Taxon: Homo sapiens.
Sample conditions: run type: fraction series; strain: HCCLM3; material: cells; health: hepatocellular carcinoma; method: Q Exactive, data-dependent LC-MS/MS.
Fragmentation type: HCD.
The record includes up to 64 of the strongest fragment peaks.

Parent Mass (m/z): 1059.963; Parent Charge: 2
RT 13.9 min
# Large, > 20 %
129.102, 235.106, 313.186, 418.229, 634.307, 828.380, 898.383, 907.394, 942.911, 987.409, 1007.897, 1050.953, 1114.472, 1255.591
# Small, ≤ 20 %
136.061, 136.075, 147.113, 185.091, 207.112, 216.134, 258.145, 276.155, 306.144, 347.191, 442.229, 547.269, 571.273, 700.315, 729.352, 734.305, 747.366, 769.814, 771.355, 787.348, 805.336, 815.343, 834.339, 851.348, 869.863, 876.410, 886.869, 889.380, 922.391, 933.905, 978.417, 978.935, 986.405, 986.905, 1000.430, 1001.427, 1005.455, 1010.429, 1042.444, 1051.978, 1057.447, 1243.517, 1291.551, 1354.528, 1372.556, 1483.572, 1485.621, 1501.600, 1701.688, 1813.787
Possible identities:
- YAAPSKEEEGGGDGHSEAAEK [99%]
Mods: none
Molecular formula: C87H131N25O37
Explained intensity: 85%
Species: Homo sapiens
Neutral mass: 2117.911 Da
Order taken from the database: P4-S5, G12-D13
Fragment annotation: 129.102 [y1-18], 136.075 [immonium Y], 147.113 [y1], 185.091 [int. PS], 207.112 [a2], 216.134 [int. SK], 235.106 [b2], 258.145 [y2-18], 276.155 [y2], 306.144 [b3], 313.186 [int. PSK], 347.191 [y3], 418.229 [y4], 442.229 [int. PSKE], 547.269 [y5], 571.273 [int. PSKEE], 634.307 [y6], 700.315 [int. PSKEEE], 729.352 [b7-18], 734.305 [b15-18(2+)], 747.366 [b7], 771.355 [y7], 815.343 [y16(2+)], 828.380 [y8], 851.348 [b17(2+)], 876.410 [b8], 886.869 [b18(2+)], 898.383 [y18-18(2+)], 907.394 [y18(2+)], 922.391 [b19(2+)], 933.905 [y19-18(2+)], 942.911 [y19(2+)], 978.417 [y20(2+)], 986.905 [b20(2+)], 987.409 [b20(2+) 13C], 1000.430 [y10], 1001.427 [y10 13C], 1005.455 [b9], 1050.953 [prec-18(2+)], 1057.447 [y11], 1114.472 [y12], 1243.517 [y13], 1291.551 [b13], 1354.528 [y14-18], 1372.556 [y14], 1483.572 [y15-18], 1485.621 [b15], 1501.600 [y15], 1701.688 [b17], 1813.787 [y18]